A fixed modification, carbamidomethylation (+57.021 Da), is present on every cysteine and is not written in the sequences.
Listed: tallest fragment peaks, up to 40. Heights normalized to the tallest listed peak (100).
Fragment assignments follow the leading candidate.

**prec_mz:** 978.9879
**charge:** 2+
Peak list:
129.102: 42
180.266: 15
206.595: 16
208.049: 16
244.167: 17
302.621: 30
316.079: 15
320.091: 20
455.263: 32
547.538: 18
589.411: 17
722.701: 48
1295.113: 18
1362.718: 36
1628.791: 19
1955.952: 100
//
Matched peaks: 129.102 is y1-H2O | 1362.718 is y12 | 455.263 is y4 | 320.091 is b3 | 244.167 is y2
Assignment: DGM(+15.99)KFPDMVHSLKPNPK
Conf.: 0.90
Molecular formula: C86H137N23O25S2
Theoretical neutral mass: 1955.9597 Da
Share of listed intensity explained: 32%
Bond coverage: 4 of 16
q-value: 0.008
Source protein: Catalase (LOC100826491, I1HA44)
Residues: 147-163
Measured neutral mass: 1955.961 Da

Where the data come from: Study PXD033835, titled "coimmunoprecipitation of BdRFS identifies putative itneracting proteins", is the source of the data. The sample comes from Brachypodium distachyon. Experimental condition: material: leaf; health: healthy; extract: co-immunoprecipitation eluate, in-gel trypsin digest. Enzyme used for proteolysis: trypsin. MS/MS acquired on Q Exactive HF. Peaks come from MaxQuant's processed lists, in which most multiply charged fragments are given as 1+.